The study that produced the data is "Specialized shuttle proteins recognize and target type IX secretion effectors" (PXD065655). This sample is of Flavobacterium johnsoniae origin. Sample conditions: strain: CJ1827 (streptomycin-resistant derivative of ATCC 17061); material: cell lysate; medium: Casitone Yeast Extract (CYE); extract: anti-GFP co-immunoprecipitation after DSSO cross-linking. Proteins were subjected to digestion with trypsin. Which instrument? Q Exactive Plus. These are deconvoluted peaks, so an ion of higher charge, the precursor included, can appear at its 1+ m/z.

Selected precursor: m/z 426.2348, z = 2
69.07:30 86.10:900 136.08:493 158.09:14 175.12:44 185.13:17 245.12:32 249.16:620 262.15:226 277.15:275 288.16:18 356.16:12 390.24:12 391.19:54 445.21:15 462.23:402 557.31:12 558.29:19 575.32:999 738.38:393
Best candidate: IYIAESR (near certain, 99%)
Mods: none | Formula: C38H62N10O12 | Precursor error: +0.2 ppm | Share of listed intensity explained: 99% | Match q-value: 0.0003
Annotation:
86.10: immonium L/I
136.08: immonium Y
158.09: y1-NH3
175.12: y1
185.13: int(IA)
245.12: y2-NH3
249.16: a2
262.15: y2
277.15: b2
288.16: y5(2+)
390.24: b3
391.19: y3
445.21: y4-NH3
462.23: y4
557.31: y5-H2O
558.29: y5-NH3
575.32: y5
738.38: y6